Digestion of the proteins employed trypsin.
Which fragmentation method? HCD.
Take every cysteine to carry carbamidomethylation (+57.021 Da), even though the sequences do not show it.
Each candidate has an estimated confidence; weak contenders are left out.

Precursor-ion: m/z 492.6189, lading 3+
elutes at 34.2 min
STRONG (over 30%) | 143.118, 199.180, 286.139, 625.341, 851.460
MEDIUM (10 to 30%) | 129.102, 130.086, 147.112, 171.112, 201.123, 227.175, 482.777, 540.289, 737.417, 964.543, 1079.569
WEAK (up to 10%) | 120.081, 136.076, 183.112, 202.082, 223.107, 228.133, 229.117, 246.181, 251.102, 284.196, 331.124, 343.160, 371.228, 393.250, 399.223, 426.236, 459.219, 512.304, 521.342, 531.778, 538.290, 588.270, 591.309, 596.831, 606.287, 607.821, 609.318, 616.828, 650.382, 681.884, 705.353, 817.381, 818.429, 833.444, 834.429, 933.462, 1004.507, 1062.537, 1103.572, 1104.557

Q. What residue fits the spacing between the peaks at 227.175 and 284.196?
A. Measured gap 57.021 versus residue mass 57.021: a match to glycine (G).

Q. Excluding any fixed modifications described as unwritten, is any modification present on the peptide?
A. Nope.

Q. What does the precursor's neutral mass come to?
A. M = (m/z − 1.00728) × 3 = 1474.835 Da.

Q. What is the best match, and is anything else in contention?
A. IIGIDINSEKFVK
Assignment confidence: confident, 99%

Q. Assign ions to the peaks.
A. [(120.081, "imm. F"), (129.102, "y1-H2O"), (130.086, "y1-NH3"), (143.118, "internal IG-CO"), (147.112, "y1"), (171.112, "internal IG"), (199.180, "a2"), (201.123, "internal ID-CO"), (202.082, "internal NS"), (227.175, "b2"), (228.133, "internal IN"), (229.117, "internal ID"), (246.181, "y2"), (284.196, "b3"), (286.139, "internal GID"), (331.124, "internal NSE"), (343.160, "internal DIN"), (393.250, "y3"), (399.223, "internal IGID"), (426.236, "y7 2+"), (459.219, "internal NSEK"), (482.777, "y8 2+"), (512.304, "b5"), (521.342, "y4"), (531.778, "y9-NH3 2+"), (540.289, "y9 2+"), (596.831, "y10 2+"), (616.828, "y11-NH3 2+"), (625.341, "y11 2+"), (650.382, "y5"), (681.884, "y12 2+"), (737.417, "y6"), (833.444, "y7-H2O"), (834.429, "y7-NH3"), (851.460, "y7"), (964.543, "y8"), (1062.537, "y9-NH3"), (1079.569, "y9")]

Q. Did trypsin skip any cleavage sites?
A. The count is 1, after K10.

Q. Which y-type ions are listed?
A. y1, y2, y3, y4, y5, y6, y7, y8, y9, y10, y11 and y12.

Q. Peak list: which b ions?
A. b2, b3 and b5.